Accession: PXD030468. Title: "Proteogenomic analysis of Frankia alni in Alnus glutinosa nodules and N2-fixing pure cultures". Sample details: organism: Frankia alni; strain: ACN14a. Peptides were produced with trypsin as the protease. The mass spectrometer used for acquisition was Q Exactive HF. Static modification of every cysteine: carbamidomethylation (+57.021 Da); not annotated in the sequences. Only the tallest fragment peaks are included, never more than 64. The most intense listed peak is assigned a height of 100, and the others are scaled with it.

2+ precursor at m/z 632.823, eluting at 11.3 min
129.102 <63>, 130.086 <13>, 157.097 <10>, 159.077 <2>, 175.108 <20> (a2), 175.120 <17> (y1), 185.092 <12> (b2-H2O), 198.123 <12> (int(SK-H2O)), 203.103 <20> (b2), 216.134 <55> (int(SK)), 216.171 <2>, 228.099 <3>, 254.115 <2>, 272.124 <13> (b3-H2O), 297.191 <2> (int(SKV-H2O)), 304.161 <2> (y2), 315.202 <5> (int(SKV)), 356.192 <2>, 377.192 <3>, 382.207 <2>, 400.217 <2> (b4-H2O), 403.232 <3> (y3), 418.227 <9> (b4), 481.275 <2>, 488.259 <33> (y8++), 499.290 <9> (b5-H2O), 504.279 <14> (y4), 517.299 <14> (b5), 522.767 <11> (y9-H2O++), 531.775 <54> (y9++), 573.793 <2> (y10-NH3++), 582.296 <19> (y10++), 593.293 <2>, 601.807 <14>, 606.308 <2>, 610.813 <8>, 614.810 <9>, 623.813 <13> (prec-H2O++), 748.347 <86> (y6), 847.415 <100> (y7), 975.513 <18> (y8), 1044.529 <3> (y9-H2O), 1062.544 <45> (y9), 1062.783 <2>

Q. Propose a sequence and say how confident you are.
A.
#1 TTSKVDETVER, probability 85%

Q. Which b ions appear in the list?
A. b2, b4 and b5.

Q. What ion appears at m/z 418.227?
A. The ion b4 accounts for m/z 418.227: the first 4 residues (TTSK), charge 1+.

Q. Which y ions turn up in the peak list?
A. y1, y2, y3, y4, y6, y7, y8, y9 and y10.

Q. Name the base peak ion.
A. Peak m/z 847.415 -> y7: the last 7 residues (VDETVER), charge 1+.